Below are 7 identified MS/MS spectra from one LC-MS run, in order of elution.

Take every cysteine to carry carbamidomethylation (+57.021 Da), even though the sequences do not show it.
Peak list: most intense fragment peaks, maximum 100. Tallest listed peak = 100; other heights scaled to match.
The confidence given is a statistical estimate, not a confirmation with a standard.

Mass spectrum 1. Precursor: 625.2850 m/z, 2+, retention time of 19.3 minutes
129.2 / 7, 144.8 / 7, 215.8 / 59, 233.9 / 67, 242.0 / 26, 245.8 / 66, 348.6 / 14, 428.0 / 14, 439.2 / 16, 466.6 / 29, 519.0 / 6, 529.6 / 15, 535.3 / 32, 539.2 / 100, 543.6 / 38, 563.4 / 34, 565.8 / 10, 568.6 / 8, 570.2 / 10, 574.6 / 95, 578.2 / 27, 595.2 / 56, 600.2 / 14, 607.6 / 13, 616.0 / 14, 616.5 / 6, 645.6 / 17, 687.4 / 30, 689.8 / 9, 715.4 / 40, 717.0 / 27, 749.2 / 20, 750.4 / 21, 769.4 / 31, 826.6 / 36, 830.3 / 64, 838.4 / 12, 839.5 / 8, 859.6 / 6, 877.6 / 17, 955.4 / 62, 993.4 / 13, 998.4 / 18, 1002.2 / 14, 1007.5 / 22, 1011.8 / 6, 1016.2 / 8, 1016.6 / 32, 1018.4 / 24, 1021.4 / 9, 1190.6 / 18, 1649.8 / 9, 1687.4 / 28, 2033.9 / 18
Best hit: TAAEKVDDADSK
Match confidence: 99%
Elemental formula: C50H84N14O23 | Precursor error: -22.3 ppm | Species: Desulfonema magnum | Precursor neutral mass: 1248.555 Da | Order not fixed by the main ion series: A3-E4, A9-D10, S11-K12
Peak assignments: 129.2 is y1-H2O+; 144.8 is a2+; 233.9 is y2+; 439.2 is y8++; 535.3 is y5+; 539.2 is y10++; 565.8 is y11-H2O++; 574.6 is y11++; 600.2 is b6+; 616.0 is prec-H2O++; 687.4 is a7+; 715.4 is b7+; 749.2 is y7+; 830.3 is b8+; 859.6 is y8-H2O+; 877.6 is y8+; 998.4 is b10-H2O+; 1016.6 is b10+

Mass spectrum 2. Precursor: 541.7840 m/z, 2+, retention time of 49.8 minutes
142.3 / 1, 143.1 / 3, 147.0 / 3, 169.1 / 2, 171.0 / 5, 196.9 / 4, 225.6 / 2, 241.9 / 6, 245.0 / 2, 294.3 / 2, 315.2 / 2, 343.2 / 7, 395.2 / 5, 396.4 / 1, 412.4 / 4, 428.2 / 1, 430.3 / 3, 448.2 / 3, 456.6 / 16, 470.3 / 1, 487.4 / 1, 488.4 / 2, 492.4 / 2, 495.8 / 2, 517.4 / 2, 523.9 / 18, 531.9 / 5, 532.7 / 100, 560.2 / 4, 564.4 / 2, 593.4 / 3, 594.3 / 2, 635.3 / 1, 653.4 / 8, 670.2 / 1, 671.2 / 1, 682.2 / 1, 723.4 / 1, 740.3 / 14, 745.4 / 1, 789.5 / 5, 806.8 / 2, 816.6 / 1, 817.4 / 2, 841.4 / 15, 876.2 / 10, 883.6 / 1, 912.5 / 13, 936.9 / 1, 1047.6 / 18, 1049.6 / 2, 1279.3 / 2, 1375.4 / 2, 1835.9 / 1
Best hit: GLATSEETFK
Match confidence: 99%
Elemental formula: C47H75N11O18 | Precursor error: +22.4 ppm | Species: Desulfonema magnum | Precursor neutral mass: 1081.553 Da | Order not fixed by the main ion series: G1-L2
Peak assignments: 143.1 is a2+; 147.0 is y1+; 171.0 is b2+; 241.9 is b3+; 294.3 is y2+; 343.2 is b4+; 395.2 is y3+; 396.4 is y3+ M+1; 430.3 is b5+; 456.6 is y8++; 523.9 is y4+; 532.7 is prec-H2O++; 653.4 is y5+; 740.3 is y6+; 789.5 is b8+; 841.4 is y7+; 912.5 is y8+

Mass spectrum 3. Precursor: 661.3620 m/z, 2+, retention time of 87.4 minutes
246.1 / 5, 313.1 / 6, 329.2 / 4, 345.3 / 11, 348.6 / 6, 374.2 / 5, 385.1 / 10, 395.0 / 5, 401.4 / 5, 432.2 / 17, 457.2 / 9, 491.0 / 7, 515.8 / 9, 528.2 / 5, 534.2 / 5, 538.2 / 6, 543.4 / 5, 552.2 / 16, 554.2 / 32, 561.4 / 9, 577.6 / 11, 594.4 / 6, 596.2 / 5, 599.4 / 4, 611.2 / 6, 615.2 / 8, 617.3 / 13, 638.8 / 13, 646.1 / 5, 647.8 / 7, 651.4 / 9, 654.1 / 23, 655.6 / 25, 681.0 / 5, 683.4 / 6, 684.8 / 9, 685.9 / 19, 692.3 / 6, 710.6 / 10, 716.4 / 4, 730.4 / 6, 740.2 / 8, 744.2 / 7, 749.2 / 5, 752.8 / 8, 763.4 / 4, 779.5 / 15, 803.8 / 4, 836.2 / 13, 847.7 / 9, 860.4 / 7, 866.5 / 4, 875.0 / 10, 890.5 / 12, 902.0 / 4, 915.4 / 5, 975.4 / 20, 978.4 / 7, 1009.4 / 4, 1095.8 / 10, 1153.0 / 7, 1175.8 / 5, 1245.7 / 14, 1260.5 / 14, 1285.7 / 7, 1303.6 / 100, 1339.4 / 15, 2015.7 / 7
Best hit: TLVAASSMESVVK
Match confidence: 90%
Elemental formula: C56H100N14O20S | Precursor error: +10.2 ppm | Species: Desulfonema magnum | Precursor neutral mass: 1320.709 Da | Order not fixed by the main ion series: T1-L2, V3-A4
Peak assignments: 246.1 is y2+; 345.3 is y3+; 385.1 is b4+; 432.2 is y4+; 554.2 is y11++; 561.4 is y5+; 692.3 is y6+; 779.5 is y7+; 866.5 is y8+; 890.5 is b9+; 1175.8 is b12+

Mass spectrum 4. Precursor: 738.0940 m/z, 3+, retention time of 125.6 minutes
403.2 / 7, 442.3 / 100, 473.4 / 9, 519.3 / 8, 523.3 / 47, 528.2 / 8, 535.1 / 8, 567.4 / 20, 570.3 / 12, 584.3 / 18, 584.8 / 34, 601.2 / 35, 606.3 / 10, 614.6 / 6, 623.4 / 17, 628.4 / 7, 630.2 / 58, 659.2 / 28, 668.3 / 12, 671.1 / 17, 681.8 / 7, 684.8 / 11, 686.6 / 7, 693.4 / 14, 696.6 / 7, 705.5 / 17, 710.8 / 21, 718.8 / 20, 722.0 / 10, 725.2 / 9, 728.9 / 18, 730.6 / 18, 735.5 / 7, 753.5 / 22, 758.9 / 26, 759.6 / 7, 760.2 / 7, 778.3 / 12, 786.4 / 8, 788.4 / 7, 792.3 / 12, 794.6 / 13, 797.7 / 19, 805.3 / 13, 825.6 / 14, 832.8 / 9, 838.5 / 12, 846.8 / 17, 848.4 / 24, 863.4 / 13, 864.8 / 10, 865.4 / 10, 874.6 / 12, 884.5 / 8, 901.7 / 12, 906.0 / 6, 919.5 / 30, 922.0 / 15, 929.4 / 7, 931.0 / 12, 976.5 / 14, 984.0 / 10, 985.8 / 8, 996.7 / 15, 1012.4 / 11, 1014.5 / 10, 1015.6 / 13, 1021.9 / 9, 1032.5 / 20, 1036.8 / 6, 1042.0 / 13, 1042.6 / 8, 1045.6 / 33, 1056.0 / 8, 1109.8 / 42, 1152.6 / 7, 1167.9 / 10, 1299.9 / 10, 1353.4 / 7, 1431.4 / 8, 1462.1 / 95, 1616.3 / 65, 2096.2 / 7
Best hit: GISLILVEADRPGVSVSDVGTK
Match confidence: 99%
Elemental formula: C96H166N26O33 | Precursor error: +22.2 ppm | Species: Desulfonema magnum | Precursor neutral mass: 2211.260 Da | Order not fixed by the main ion series: G1-I2, S3-I5, L6-V7, P12-V14, D18-K22
Peak assignments: 519.3 is y5+; 523.3 is y11++; 584.8 is b11++; 601.2 is y12++; 606.3 is y6+; 659.2 is y13++; 681.8 is y20+++; 696.6 is b7+; 705.5 is y7+; 710.8 is b14++; 758.9 is y15++; 792.3 is y8+; 797.7 is a8+; 825.6 is b8+; 865.4 is y17++; 874.6 is y9-NH3+; 1021.9 is y20++; 1045.6 is y11+; 1167.9 is b11+

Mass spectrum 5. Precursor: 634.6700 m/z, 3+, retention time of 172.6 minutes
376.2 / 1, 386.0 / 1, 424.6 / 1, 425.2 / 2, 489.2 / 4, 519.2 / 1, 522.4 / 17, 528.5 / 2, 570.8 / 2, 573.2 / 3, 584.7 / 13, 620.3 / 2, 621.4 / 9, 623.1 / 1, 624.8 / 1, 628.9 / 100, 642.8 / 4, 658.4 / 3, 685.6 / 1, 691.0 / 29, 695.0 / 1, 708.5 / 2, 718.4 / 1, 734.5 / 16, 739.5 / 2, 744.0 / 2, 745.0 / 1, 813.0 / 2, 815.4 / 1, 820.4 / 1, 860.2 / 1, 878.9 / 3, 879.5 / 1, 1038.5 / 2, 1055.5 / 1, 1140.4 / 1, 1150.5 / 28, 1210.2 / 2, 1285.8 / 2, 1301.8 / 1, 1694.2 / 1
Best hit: APILDGAQMGTLIVPFMK
Match confidence: 90%
Elemental formula: C87H144N20O23S2 | Precursor error: -14.3 ppm | Species: Desulfonema magnum | Precursor neutral mass: 1900.988 Da | Order not fixed by the main ion series: A1-T11, P15-M17
Peak assignments: 522.4 is y4+; 584.7 is b12++; 620.3 is b7-H2O+; 621.4 is y5+; 628.9 is prec-H2O+++; 691.0 is b14++; 734.5 is y6+; 878.9 is b17++; 1055.5 is b11+; 1150.5 is b12-H2O+

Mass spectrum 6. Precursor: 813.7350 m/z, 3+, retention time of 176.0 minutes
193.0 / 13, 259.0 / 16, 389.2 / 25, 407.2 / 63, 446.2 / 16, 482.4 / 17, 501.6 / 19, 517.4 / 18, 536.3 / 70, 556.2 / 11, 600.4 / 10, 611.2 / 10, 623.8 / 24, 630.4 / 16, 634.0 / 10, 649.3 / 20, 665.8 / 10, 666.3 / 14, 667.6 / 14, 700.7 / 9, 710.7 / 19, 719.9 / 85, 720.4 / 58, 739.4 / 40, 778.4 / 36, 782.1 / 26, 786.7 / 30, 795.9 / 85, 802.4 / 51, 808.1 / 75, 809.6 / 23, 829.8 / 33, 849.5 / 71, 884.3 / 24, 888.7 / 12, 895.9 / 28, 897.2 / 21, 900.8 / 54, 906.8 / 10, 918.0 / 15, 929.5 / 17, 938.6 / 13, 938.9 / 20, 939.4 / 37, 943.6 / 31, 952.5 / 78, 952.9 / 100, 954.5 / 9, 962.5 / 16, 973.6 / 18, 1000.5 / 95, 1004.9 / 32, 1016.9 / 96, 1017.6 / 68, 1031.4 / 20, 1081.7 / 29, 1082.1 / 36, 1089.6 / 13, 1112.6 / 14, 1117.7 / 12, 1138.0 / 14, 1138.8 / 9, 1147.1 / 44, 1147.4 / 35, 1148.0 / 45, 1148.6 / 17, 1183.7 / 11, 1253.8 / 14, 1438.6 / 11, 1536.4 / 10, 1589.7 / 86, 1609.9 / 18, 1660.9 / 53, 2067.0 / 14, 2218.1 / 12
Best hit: FDCTALHGVPTMFIAELEEMK
Match confidence: 99%
Elemental formula: C108H167N25O33S3 | Precursor error: +21.0 ppm | Species: Desulfonema magnum | Precursor neutral mass: 2438.183 Da | Order not fixed by the main ion series: F1-V9, P10-T11
Peak assignments: 389.2 is y3-H2O+; 407.2 is y3+; 501.6 is b9++; 536.3 is y4+; 600.4 is b11++; 649.3 is y5+; 665.8 is b12++; 719.9 is y12++; 739.4 is b13++; 778.4 is y6+; 795.9 is b14++; 808.1 is prec-H2O+++; 849.5 is y7+; 884.3 is b8-H2O+; 895.9 is b16++; 943.6 is b17-H2O++; 952.9 is b17++; 962.5 is y8+; 973.6 is a9+; 1016.9 is b18++; 1081.7 is b19++; 1147.4 is b20++; 1438.6 is y12+

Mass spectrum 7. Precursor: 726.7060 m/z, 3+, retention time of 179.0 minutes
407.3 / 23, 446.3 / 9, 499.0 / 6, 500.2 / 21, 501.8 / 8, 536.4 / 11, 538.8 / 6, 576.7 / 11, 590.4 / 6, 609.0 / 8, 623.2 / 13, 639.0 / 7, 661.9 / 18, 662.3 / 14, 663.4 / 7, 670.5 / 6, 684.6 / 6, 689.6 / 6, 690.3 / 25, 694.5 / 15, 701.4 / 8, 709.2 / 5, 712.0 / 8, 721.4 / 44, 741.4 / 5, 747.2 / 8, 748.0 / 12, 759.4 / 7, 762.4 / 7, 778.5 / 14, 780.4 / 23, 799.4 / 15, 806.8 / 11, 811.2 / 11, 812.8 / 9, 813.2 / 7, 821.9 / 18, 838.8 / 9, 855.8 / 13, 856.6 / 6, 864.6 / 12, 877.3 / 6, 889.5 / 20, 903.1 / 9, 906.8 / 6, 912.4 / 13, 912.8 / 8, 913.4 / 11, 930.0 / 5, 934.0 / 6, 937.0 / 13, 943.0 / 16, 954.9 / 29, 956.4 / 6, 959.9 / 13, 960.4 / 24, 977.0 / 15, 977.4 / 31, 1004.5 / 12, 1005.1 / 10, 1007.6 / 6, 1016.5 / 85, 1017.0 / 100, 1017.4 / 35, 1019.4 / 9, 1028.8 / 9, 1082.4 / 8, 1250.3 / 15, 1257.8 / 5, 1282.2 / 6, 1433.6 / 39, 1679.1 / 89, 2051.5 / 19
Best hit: GIVMVGEIGGIAEEEASEFIK
Match confidence: 99%
Elemental formula: C96H156N22O33S | Precursor error: +1.6 ppm | Species: Desulfonema magnum | Precursor neutral mass: 2177.096 Da | Order not fixed by the main ion series: G1-I2, G10-I11, A12-E15
Peak assignments: 407.3 is y3+; 500.2 is b5+; 536.4 is y4+; 576.7 is y10++; 623.2 is y5+; 661.9 is y12++; 690.3 is y13++; 694.5 is y6+; 747.2 is y14++; 778.5 is b16++; 799.4 is b8+; 811.2 is y15++; 812.8 is b17-H2O++; 821.9 is b17++; 856.6 is b9+; 877.3 is b18-H2O++; 889.5 is y17++; 954.9 is y18++; 960.4 is b19++; 1004.5 is y19++; 1007.6 is b20-H2O++; 1017.0 is b20++; 1679.1 is y16+

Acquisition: The sample under study is from Desulfonema magnum str. Montpellier. Conditions of this sample: material: cells; medium: phenylacetate; extract: whole-cell lysate, in-solution tryptic digest (shotgun). Protease used: trypsin. Data were collected on Bruker Daltonics amaZon series. Fragment masses are of low resolution, good to about 0.5 m/z.